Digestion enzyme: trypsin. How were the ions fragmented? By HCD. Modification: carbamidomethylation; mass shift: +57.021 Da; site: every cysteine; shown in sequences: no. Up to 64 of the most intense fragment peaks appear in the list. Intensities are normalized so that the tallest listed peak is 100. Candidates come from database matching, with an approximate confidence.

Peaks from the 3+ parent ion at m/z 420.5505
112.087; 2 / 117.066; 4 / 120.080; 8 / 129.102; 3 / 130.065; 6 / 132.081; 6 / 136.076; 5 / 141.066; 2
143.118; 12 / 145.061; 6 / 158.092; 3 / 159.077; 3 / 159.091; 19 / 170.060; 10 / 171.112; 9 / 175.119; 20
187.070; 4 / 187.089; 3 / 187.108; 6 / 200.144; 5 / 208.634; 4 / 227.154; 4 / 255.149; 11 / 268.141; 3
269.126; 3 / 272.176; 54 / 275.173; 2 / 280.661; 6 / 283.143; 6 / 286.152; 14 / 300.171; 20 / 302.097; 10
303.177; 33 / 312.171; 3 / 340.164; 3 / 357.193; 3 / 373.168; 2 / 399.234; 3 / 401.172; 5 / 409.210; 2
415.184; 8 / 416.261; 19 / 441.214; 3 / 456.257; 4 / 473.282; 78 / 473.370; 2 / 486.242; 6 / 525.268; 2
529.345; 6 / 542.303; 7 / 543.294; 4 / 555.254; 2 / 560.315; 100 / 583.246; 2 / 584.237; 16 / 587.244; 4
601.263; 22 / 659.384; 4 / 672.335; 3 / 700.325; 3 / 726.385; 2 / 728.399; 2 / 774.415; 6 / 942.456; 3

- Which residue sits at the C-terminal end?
  The residue is arginine (R).

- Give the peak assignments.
  112.087,R-17 immonium
117.066,internal-SG-28
143.118,internal-IG-28
145.061,internal-SG
158.092,y1-17
159.077,internal-GE-28
159.091,W immonium
171.112,internal-IG
175.119,y1
187.070,internal-GE
187.108,internal-VS
208.634,y3(2+)
272.176,a2
280.661,y5(2+)
286.152,y2-17
300.171,b2
302.097,internal-GED
303.177,y2
357.193,b3
399.234,y3-17
415.184,internal-IGED
416.261,y3
456.257,y4-17
473.282,y4
542.303,y5-18
543.294,y5-17
560.315,y5
583.246,b5-18
601.263,b5
659.384,y6
672.335,a6
700.325,b6
774.415,y7
942.456,y9-18

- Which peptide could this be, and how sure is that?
  WIGEDVSGLQR
P(correct): 0.99

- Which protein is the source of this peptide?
  Coactosin-like protein (Cotl1, Q9CQI6, Mus musculus), residues 81 to 91.

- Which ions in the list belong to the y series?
  y1, y2, y3, y4, y5, y6 and y7.

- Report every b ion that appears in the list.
  b2, b3, b5 and b6.

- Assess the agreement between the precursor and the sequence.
  Computed m/z 420.5508, giving -0.7 ppm error.